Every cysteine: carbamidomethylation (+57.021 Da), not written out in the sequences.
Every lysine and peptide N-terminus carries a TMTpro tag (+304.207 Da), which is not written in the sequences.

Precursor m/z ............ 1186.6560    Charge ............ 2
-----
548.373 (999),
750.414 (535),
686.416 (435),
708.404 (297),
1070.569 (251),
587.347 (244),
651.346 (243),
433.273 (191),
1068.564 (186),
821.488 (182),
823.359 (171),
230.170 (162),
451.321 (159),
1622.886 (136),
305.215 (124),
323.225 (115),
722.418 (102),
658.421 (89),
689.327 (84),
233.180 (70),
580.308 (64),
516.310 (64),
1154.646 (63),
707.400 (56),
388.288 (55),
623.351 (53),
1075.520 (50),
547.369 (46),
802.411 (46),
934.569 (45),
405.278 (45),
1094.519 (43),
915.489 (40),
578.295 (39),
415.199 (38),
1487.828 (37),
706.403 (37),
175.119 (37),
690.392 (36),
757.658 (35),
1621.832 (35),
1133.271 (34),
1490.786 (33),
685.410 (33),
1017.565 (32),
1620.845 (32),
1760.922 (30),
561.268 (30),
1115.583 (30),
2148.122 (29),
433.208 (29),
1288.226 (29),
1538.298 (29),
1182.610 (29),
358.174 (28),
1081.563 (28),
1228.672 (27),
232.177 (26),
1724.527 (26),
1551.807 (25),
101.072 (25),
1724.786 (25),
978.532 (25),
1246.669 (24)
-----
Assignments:
Q immonium	101.072
whole tag	305.215
int(TQQ)	358.174
a1	405.278
int(M[Oxidation]AVP)	415.199
int(PSFT)	433.208
b1	433.273
y1	451.321
b2-CH4SO	516.310
y2	548.373
int(PSFTQ)	561.268
b2	580.308
b3-CH4SO	587.347
a3	623.351
b3	651.346
b4-CH4SO	686.416
int(PSFTQQ)	689.327
y3-H2O	690.392
y3	708.404
a4	722.418
b4	750.414
y4	821.488
y5	934.569
b7-CH4SO	1017.565
b7	1081.563
precursor-CH4SO(2+)	1154.646
b8	1182.610
b9-CH4SO	1246.669
b11	1551.807
y11	1622.886
b13-CH4SO	1760.922
Suggested sequence: QM[Oxidation]AVPSFTQQILCPK
Reliability: almost certain, 99%
Modified residues: oxidation on M2 | Monoisotopic mass: 2371.2889 Da | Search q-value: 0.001 | Protein match: Protein PAT1 homolog 1 (PATL1, Q86TB9) | Protein positions: 198-212 | Measured neutral mass: 2371.297 Da | Stretches of unproven order: P5-F7

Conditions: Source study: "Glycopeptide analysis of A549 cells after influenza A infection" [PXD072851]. Experimental condition: organism: Homo sapiens; influenza A virus; strain: A549; material: cells; fraction: F13. The enzyme used for digestion was trypsin. Acquired with HCD fragmentation.